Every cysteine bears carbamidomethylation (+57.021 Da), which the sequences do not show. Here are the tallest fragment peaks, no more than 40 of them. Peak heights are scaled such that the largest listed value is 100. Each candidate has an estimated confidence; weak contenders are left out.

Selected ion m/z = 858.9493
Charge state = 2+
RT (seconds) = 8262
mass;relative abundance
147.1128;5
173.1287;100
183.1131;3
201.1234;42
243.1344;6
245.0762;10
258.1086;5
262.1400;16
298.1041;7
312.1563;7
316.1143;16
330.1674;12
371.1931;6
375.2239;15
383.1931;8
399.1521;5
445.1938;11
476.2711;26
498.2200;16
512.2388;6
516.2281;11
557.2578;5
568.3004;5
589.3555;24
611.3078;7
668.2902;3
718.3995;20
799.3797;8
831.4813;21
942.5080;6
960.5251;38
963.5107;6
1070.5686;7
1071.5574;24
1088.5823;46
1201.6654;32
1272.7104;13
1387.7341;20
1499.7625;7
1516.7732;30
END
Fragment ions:
147.1128 → y(1)
173.1287 → a(2)
183.1131 → b(2)-H2O
201.1234 → b(2)
243.1344 → EL internal
245.0762 → ED internal
258.1086 → QE internal
262.1400 → y(2)
298.1041 → EDA-H2O internal
312.1563 → b(3)-H2O
316.1143 → EDA internal
330.1674 → b(3)
371.1931 → LQE internal
375.2239 → y(3)
445.1938 → b(4)
476.2711 → y(4)
498.2200 → b(5)-H2O
516.2281 → b(5)
589.3555 → y(5)
611.3078 → b(6)-H2O
718.3995 → y(6)
831.4813 → y(7)
942.5080 → y(8)-H2O
960.5251 → y(8)
1070.5686 → y(9)-H2O
1071.5574 → y(9)-NH3
1088.5823 → y(9)
1201.6654 → y(10)
1272.7104 → y(11)
1387.7341 → y(12)
1516.7732 → y(13)
Best candidate: TVEDALQELELTLDK (confidence 99%)
Molecular formula: C74H125N17O29
Calculated mass: 1715.8829 Da
Precursor error: +0.7 ppm
Explained intensity: 92%
Bonds covered: 13 of 14
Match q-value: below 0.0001
Protein: Endonuclease MutS2 (mutS, Q6MNH7)
Species: Bdellovibrio bacteriovorus
Neutral mass: 1715.884 Da

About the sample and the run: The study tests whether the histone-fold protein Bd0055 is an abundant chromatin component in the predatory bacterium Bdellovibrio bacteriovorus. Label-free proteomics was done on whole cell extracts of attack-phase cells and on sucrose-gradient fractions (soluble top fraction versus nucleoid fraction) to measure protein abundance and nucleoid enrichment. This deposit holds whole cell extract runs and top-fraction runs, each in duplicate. The peptides come from proteins digested with trypsin. Fragmentation used: HCD.